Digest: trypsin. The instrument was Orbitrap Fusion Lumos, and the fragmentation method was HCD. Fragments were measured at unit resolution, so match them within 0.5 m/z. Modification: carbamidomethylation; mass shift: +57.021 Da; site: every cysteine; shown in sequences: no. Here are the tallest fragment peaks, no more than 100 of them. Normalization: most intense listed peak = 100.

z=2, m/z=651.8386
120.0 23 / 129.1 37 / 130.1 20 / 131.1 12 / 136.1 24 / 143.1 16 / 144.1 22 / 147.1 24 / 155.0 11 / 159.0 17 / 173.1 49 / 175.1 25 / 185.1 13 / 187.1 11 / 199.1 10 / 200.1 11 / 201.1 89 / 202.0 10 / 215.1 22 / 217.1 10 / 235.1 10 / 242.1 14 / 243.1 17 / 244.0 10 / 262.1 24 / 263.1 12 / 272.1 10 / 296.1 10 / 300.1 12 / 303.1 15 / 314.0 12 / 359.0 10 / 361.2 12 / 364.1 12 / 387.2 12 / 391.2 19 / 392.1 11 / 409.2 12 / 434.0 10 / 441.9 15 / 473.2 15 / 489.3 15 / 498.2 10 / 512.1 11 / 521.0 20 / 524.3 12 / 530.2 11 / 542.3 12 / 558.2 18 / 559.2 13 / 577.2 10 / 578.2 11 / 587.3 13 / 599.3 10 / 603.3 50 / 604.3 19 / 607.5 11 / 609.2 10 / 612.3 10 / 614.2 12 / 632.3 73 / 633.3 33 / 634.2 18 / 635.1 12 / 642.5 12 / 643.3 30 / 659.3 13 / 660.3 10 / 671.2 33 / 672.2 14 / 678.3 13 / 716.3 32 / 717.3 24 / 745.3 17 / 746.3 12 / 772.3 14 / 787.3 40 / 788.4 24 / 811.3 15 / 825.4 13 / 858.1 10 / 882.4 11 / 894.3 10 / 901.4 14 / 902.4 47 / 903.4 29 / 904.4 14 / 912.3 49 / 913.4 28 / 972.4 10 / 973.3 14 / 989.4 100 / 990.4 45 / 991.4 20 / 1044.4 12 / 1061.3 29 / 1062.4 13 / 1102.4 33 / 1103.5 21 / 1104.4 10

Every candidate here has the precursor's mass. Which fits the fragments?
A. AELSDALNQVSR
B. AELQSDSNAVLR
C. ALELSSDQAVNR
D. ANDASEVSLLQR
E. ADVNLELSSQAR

AELSDALNQVSR, labeled A. Tally of matched b and y ions: 14 for A, 8 for B, 6 for C, 3 for D and 5 for E.

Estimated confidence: 99%
Fragment annotation:
- 175.1: y1+
- 262.1: y2+
- 361.2: y3+
- 489.3: y4+
- 603.3: y5+
- 716.3: y6+
- 787.3: y7+
- 902.4: y8+
- 989.4: y9+
- 1102.4: y10+
- 201.1: b2+
- 314.0: b3+
- 587.3: b6+
- 972.4: y9-NH3+
- 296.1: b3-H2O+
- 498.2: b5-H2O+
- 173.1: a2+
- 604.3: y5+ M+1
- 788.4: y7+ M+1
- 903.4: y8+ M+1
- 990.4: y9+ M+1
- 1103.5: y10+ M+1